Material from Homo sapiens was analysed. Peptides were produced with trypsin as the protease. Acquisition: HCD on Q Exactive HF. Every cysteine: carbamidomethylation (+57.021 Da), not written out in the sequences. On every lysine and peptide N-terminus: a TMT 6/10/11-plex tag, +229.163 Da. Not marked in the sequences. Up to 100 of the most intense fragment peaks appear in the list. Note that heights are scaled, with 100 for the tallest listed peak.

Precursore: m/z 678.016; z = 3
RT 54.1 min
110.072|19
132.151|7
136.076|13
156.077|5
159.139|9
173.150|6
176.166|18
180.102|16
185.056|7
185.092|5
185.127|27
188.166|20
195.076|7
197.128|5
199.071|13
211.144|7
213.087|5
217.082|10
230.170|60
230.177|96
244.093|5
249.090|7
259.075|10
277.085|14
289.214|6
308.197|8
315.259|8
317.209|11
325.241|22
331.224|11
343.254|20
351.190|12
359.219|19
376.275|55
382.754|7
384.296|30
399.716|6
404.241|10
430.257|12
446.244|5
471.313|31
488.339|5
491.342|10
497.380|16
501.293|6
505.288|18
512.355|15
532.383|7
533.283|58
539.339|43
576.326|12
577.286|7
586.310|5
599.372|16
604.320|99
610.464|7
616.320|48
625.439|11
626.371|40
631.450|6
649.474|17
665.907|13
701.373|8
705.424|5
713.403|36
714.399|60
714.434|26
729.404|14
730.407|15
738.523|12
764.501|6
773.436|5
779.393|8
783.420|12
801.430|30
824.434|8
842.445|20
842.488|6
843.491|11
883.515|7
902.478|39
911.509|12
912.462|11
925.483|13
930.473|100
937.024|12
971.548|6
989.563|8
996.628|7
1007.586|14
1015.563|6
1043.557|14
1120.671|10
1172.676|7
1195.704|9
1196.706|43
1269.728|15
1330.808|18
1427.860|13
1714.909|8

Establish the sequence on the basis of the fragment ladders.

A neutral mass of 2031.026 Da follows from the precursor at m/z 678.016 with charge 3+.

y series, read from the C-terminus, starting from water plus a proton (19.018):
y1 376.275: +357.257 = K(+229.16)
y2 539.339: +163.064 = Y
y3 626.371: +87.032 = S
y4 713.403: +87.032 = S
y5 842.445: +129.042 = E
What remains between the final y ion and the whole peptide (MH+)? 1189.59 = residues not identified by this step

b ions in order from the N-terminus, measured from a proton (1.007):
b1 343.254: +342.247 = L/I with the terminal +229.16
b2 471.313: +128.059 = Q
b3 599.372: +128.059 = Q
b4 714.399: +115.027 = D
b5 801.430: +87.031 = S
b6 930.473: +129.043 = E
b7 1043.557: +113.084 = L/I

The complement of y 842.445 lies 147.04 from b 1043.557: M(+15.99)

Matched peptide: LQQDSEIM(ox)ESSYK. Calculated mass: 2031.024 Da. The steps do not tell L from I, so the letters chosen there are not shown by the ladders.

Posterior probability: 99%
Ions assigned:
930.473: b6
714.399: b4
230.170: tag ion
376.275: y1
539.339: y2
626.371: y3
902.478: a6
713.403: y4
471.313: b2
801.430: b5
343.254: b1
842.445: y5
599.372: b3
1043.557: b7
925.483: y6-CH4SO
136.076: Y immonium
783.420: b5-H2O
912.462: b6-H2O
824.434: y5-H2O
315.259: a1
1015.563: a7
773.436: a5